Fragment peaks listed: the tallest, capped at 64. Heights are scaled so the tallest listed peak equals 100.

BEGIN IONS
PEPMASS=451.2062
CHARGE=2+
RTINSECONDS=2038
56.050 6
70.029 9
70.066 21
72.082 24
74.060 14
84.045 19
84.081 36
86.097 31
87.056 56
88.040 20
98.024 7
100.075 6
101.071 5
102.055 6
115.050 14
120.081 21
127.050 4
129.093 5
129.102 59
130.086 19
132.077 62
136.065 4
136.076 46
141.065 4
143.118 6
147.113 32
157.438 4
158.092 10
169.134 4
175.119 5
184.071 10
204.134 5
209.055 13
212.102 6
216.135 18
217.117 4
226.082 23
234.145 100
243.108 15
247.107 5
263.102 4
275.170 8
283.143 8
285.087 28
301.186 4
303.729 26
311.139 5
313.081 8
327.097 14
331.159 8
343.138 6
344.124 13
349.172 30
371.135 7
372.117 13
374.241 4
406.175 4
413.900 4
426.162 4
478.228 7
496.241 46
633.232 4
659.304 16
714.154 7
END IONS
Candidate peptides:
#1 NQYFDSK, probability 0.99
PTMs: none
Calculated mass: 900.3977 Da
Precursor error: +0.1 ppm
Bonds covered: 5 of 6
Observed mass: 900.398 Da
Peaks accounted for:
imm Q-NH3 84.045
imm K-NH3 84.081
a(1) 87.056
imm D 88.040
imm Q 101.071
imm F 120.081
y(1)-H2O 129.102
y(1)-NH3 130.086
imm Y 136.076
y(1) 147.113
y(2)-H2O 216.135
y(2)-NH3 217.117
b(2)-NH3 226.082
y(2) 234.145
b(2) 243.108
int(FD) 263.102
int(YF-CO) 283.143
int(YF) 311.139
y(3)-H2O 331.159
y(3) 349.172
b(3) 406.175
y(4)-H2O 478.228
y(4) 496.241
y(5) 659.304

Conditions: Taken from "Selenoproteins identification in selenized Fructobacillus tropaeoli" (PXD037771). Species sampled: Fructobacillus tropaeoli. Cell-free extract separated by SEC (Superdex 200) with ICP-MS detection of Se; main peak collected, reduced (DTT), alkylated (iodoacetamide), trypsin digested on filter; nanoLC C18 90 min gradient, Q Exactive HF MS/MS. Sample conditions: strain: CRL 2034; material: cell-free extract; medium: MRSf; time: 24 h growth; extract: size-exclusion chromatography selenium peak fraction, trypsin digest. Proteins were cut into peptides with trypsin. Mass spectrometer: Q Exactive HF. Fragmentation method: HCD.